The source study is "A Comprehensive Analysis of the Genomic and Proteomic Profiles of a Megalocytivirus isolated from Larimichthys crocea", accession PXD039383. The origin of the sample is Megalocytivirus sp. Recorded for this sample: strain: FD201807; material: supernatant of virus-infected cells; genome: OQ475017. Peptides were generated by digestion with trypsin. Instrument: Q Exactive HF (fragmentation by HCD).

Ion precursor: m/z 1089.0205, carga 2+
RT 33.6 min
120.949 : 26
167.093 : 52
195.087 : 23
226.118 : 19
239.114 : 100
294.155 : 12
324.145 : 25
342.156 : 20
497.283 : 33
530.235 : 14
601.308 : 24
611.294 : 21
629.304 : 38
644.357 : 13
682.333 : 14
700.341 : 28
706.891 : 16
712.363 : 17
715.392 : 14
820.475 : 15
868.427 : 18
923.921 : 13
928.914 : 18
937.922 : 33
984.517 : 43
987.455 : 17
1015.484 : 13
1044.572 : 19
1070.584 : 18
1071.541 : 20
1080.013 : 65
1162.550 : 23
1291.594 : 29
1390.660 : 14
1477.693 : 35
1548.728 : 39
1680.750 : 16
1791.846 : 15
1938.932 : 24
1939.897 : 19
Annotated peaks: 497.28 y4; 644.36 y5 +F; 715.39 y6 +A; 1162.55 y11; 1291.59 y12 +E; 1390.66 y13 +V; 1477.69 y14 +S; 1548.73 y15 +A; 1791.85 y18 +SGV; 1938.93 y19 +F; 239.11 b2 +HT; 530.24 b5 +FSG; 629.30 b6 +V; 700.34 b7 +A; 1015.48 b10 +SVE; 1680.75 b17; 937.92 b18²⁺ +H(cam); 987.46 b19²⁺ +V; 611.29 b6-H2O; 682.33 b7-H2O; 868.43 b9-H2O; 928.91 b18-H2O²⁺; 601.31 a6; 1080.01 precursor-H2O²⁺; 294.16 H(cam)V internal; 342.16 FH(cam) internal
Candidate: HTFSGVASVESSSGEAFH(cam)VGK
Match confidence: good
Alternative assignments: none found
Modified residues: carbamidomethylation on H18
Calculated monoisotopic mass: 2176.0185 Da
Matched intensity: 68%
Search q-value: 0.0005
Taxon: Bos taurus
Precursor neutral mass: 2176.026 Da